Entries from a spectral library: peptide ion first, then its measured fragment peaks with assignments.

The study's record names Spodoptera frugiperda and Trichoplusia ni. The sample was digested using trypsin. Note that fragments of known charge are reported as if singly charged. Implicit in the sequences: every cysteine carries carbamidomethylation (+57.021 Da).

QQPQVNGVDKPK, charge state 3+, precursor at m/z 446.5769
110.07 30%
112.09 9%
115.09 29%
128.08 14%
129.07 58%
129.10 83% y1-H2O
130.09 9% y1-NH3
136.08 21%
146.09 25%
147.11 15% y1
175.12 31%
195.07 10%
197.10 9%
198.12 16%
208.07 12%
211.12 9%
212.10 17%
225.10 27%
226.12 100%
226.15 24% y2-H2O
239.11 36% b2-H2O
240.10 31% b2-NH3
244.13 27%
244.17 69% y2
255.15 39%
257.12 22% b2
271.14 9% internal VNG
272.17 48%
325.19 24% internal PQV
353.19 12%
354.18 9% b3
369.19 9%
372.26 23% y3
381.21 12%
385.26 18%
464.22 39% b4-H2O
472.29 37%
482.24 13% b4
487.29 37% y4
496.25 8% internal PQVNG
506.25 35%
555.25 12%
559.32 51%
593.28 70%
643.38 30% y6
673.29 9%
674.35 16%
692.31 32%
695.42 20%
722.38 12%
740.39 12% y7-NH3
745.38 13%
757.42 22% y7
779.34 38%
792.47 21%
839.46 9% y8-NH3
856.49 16% y8
935.39 8%
1046.56 8%
1064.58 11% y10-NH3
1081.60 21% y10
1113.56 34%
1232.61 9%
1250.62 28%
Estimated probability: 0.99

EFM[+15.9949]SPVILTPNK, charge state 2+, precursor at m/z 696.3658
110.07 14%
120.08 23% immonium F
129.10 29% y1-H2O
130.07 6%
130.09 9% y1-NH3
136.08 28%
147.11 19% y1
159.09 22%
169.13 22% internal PV-CO
174.07 5%
175.12 8%
185.16 5%
189.07 5%
197.13 22% internal PV
199.18 6%
207.08 9% internal M[+15.9949]S-CO
212.10 21% internal PN
214.09 6%
216.10 8%
231.11 19%
235.07 12% internal M[+15.9949]S
241.10 5%
244.13 5% y2-NH3
244.17 18%
249.12 35% a2
259.11 8% b2-H2O
261.16 18% y2
266.15 8% internal SPV-H2O
277.12 9% b2
282.18 8%
284.16 12% internal SPV
299.14 8%
310.21 19% internal PVI
327.20 5%
340.20 7% y3-H2O
341.18 11% y3-NH3
342.14 13%
358.21 100% y3
360.15 7% b3-CH4SO
367.27 6%
395.26 11%
397.25 7% internal SPVI
401.18 5%
406.14 55% b3-H2O
423.30 8% internal PVIL
424.15 9% b3
441.23 7%
459.26 41% y4
465.18 6%
475.16 16%
493.17 9% b4-H2O
506.33 5%
524.34 9% internal PVILT
554.33 7% y5-H2O
572.22 8%
572.34 16% y5
593.37 5%
685.42 23% y6
689.30 6% b6-H2O
784.49 7% y7
881.55 34% y8
950.57 7% y9-H2O
965.51 6%
968.58 22% y9
Estimated probability: 0.99